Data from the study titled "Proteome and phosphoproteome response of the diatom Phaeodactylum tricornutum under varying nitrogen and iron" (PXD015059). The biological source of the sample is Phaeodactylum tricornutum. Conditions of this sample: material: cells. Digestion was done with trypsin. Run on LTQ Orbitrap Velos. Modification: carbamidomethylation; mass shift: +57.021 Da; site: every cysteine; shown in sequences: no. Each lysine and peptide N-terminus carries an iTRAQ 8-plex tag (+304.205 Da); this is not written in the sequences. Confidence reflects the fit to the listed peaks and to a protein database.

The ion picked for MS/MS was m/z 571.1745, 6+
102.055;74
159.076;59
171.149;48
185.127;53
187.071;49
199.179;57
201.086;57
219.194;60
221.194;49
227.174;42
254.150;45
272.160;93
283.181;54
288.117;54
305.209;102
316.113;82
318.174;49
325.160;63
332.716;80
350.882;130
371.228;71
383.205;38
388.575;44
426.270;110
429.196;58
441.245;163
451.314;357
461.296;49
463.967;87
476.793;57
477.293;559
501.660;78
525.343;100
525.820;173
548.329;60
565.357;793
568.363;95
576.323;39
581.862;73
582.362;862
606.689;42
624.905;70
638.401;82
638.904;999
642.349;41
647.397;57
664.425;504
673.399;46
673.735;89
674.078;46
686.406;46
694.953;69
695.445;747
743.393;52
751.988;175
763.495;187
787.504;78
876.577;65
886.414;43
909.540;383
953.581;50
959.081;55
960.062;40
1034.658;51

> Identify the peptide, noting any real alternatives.
TKDPLLIIAEDVTGEALSALVVNK
Confidence: 0.99
Could also be: none

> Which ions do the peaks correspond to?
ion	m/z
b6++	638.904
b5++	582.362
y2	565.357
b7++	695.445
b3++	477.293
y3	664.425
b11++	909.540
y1	451.314
y4	763.495
b8++	751.988
b4++	525.820
LVVN internal	426.270
cleaved tag	305.209
ALS internal	272.160
AED internal	316.113
y3++	332.716
b9++	787.504
Imm-E	102.055
SALV internal	371.228
y5	876.577
y2-NH3	548.329
TG internal	159.076
IAED internal	429.196
AE internal	201.086
LL-CO internal	199.179
y3-NH3	647.397
b12++	959.081
y2++	283.181
TGE internal	288.117
IA internal	185.127
b3	953.581
GE internal	187.071
ALS-H2O internal	254.150
LL internal	227.174

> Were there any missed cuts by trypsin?
Number missed: 1, directly after K2.

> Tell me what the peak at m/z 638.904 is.
The ion observed at m/z 638.904 is b6++. It represents the first 6 residues (TKDPLL), charge 2+.